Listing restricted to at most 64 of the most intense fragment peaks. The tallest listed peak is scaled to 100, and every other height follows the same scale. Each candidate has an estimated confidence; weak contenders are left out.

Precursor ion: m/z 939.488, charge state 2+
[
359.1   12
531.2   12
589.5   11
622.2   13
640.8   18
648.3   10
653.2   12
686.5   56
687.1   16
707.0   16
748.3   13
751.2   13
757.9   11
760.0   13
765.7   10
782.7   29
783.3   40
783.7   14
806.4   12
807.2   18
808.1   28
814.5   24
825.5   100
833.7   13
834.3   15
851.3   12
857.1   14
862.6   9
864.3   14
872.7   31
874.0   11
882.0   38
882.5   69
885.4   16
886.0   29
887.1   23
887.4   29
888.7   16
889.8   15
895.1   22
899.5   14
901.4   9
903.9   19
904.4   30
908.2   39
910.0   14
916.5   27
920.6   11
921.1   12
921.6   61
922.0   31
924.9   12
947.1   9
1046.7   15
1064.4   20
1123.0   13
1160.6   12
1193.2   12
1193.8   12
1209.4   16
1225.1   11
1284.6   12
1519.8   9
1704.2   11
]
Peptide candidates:
#1 LAEGESDYKAKPTEAIR (99%)
Modified residues: none
Molecular formula: C81H132N22O29
Intensity explained: 14%
Cleavages seen: 6 of 16
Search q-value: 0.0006
Order taken from the database: L1-E3, G4-K9, T13-E14, A15-R17
Annotated peaks:
686.5 y6+
783.3 y14++
814.5 y7+
1064.4 b10+
885.4 y8+
359.1 y3+
589.5 y5+
1519.8 b14+

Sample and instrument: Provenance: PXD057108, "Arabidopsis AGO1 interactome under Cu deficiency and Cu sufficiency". The sample was prepared from Arabidopsis thaliana. Sample details: strain: Col-0; material: seedlings; time: 12 days growth; extract: Strep-Tactin affinity purification of TST-AGO1 complexes. The enzyme used for digestion was trypsin. The spectra come from Orbitrap Fusion, and fragmentation was by CID. MS2 resolution: low (0.5 m/z tolerance).